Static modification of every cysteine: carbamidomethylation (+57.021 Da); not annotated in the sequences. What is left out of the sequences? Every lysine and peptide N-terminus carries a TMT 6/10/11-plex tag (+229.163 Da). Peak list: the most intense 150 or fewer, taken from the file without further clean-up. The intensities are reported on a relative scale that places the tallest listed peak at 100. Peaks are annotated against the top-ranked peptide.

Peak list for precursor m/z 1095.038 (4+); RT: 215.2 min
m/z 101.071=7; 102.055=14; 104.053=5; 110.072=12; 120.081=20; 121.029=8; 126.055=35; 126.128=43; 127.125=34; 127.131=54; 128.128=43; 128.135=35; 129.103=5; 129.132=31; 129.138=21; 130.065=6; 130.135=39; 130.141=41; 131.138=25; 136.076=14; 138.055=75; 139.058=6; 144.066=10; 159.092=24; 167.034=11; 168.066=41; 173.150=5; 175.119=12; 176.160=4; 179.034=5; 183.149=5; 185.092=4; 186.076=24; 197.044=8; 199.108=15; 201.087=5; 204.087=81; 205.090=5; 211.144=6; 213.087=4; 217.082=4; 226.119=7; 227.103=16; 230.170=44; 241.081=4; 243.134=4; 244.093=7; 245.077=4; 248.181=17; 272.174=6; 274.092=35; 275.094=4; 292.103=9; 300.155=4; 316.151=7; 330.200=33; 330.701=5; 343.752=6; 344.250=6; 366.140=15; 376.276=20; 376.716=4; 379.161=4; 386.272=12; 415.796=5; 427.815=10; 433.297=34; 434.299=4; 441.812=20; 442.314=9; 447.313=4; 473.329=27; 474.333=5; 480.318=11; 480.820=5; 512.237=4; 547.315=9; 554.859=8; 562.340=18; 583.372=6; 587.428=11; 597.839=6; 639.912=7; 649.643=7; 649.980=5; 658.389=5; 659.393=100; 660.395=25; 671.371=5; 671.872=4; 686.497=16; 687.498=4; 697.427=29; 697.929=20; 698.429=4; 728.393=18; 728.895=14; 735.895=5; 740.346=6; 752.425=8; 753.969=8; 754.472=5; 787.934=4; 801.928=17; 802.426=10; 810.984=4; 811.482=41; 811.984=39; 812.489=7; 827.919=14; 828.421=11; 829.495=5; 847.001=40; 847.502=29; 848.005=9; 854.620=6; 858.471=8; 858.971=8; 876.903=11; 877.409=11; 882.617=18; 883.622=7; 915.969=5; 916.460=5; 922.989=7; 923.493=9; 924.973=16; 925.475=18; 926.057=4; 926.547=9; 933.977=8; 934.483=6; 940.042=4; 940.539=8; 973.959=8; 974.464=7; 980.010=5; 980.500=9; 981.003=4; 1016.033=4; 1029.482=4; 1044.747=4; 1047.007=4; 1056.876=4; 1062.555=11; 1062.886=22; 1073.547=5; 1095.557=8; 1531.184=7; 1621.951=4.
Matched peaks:
102.055: E immonium
126.128: tag reporter
127.125: tag reporter
127.131: tag reporter
128.128: tag reporter
128.135: tag reporter
129.132: tag reporter
129.138: tag reporter
130.135: tag reporter
130.141: tag reporter
131.138: tag reporter
159.092: W immonium
230.170: whole tag
300.155: int(EGL)
343.752: b2++
376.276: y1
415.796: y3++
433.297: b4-NH3++
441.812: b4++
442.314: b4++ 13C
473.329: y2
474.333: y2 13C
480.318: y4++
480.820: y4++ 13C
512.237: int(PEGLD)
554.859: b6++
583.372: b7++
587.428: b1
639.912: b8++
686.497: b2
687.498: b2 13C
697.427: b9++
697.929: b9++ 13C
698.429: b9++ 13C2
753.969: b10++
754.472: b10++ 13C
811.482: b11++
811.984: b11++ 13C
812.489: b11++ 13C2
847.001: b12++
847.502: b12++ 13C
848.005: b12++ 13C2
854.620: a4
882.617: b4
883.622: b4 13C
940.042: b13++
940.539: b13++ 13C
1621.951: b11
Candidate: KVPVPEGLDLDAWINEPPS(+79.97)DS(+79.97)ES(+79.97)EDEKPK
Estimated confidence: likely, 80%

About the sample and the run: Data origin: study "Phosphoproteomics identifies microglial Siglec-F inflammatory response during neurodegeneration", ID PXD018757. Taxon: Mus musculus. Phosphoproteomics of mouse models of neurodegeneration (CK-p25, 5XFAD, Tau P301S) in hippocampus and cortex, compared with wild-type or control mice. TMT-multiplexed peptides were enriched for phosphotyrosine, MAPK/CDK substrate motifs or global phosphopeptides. Sample details: method: TMT labelled, phosphopeptide enrichment, LC-MS/MS. For digestion, trypsin was used. The experiment used HCD for fragmentation.